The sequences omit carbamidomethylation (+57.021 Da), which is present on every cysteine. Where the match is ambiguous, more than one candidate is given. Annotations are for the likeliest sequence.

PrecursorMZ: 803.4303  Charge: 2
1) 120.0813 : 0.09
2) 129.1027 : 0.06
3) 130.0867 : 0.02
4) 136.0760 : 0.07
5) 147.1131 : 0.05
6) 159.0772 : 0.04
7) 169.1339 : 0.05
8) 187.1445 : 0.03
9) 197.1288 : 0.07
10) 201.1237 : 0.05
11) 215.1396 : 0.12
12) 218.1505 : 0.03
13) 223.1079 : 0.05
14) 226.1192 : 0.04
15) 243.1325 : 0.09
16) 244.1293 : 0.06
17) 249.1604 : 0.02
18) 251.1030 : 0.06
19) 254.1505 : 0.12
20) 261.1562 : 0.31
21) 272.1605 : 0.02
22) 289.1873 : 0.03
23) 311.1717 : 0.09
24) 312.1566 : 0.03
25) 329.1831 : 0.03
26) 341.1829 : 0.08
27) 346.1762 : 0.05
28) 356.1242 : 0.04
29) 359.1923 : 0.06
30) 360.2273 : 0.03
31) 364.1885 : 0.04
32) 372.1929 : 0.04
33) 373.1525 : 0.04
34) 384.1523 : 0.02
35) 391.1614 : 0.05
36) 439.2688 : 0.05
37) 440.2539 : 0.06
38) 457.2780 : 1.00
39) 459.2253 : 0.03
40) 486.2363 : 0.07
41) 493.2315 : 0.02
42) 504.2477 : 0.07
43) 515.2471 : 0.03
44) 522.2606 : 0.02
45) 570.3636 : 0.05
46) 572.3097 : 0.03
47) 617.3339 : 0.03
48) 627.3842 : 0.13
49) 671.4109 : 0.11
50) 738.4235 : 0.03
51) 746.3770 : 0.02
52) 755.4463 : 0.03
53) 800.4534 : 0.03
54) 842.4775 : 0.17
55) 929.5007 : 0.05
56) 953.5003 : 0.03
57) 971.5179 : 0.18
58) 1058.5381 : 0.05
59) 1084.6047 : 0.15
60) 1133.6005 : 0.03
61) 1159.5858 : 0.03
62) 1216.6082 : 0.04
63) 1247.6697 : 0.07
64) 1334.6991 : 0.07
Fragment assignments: [(147.1131, "y1 +K"), (261.1562, "y2 +N"), (360.2273, "y3 +V"), (457.2780, "y4 +P"), (570.3636, "y5 +L"), (627.3842, "y6 +G"), (755.4463, "y7 +Q"), (842.4775, "y8 +S"), (971.5179, "y9 +E"), (1084.6047, "y10 +L"), (1247.6697, "y11 +Y"), (1334.6991, "y12 +S"), (159.0772, "b2 +GT"), (272.1605, "b3 +I"), (359.1923, "b4 +S"), (522.2606, "b5 +Y"), (129.1027, "y1-H2O"), (130.0867, "y1-NH3"), (244.1293, "y2-NH3"), (439.2688, "y4-H2O"), (440.2539, "y4-NH3"), (738.4235, "y7-NH3"), (953.5003, "y9-H2O"), (254.1505, "b3-H2O"), (341.1829, "b4-H2O"), (504.2477, "b5-H2O"), (617.3339, "b6-H2O"), (746.3770, "b7-H2O"), (169.1339, "int. PV-CO"), (187.1445, "int. TI-CO"), (197.1288, "int. PV"), (201.1237, "int. IS"), (215.1396, "int. TI"), (223.1079, "int. SY-CO"), (243.1325, "int. LE"), (251.1030, "int. SY"), (311.1717, "int. PVN"), (346.1762, "int. ISY-H2O"), (364.1885, "int. ISY"), (493.2315, "int. SYLE"), (136.0760, "immonium Y")]
Call: GTISYLESQGLPVNK, probability 99%
PTMs: none
Elemental formula: C71H116N18O24
Calculated monoisotopic mass: 1604.8410 Da
Precursor mass error: +3.1 ppm
Explained intensity: 80%
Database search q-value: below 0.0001
Protein: Transposase Tc1-like domain-containing protein (FUG_LOCUS18651, A0A2H3H1X8)
Observed mass: 1604.846 Da
Stretches of unproven order: G1-T2

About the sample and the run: The sample comes from Fusarium graminearum. Protease used: trypsin. Acquired on Q Exactive.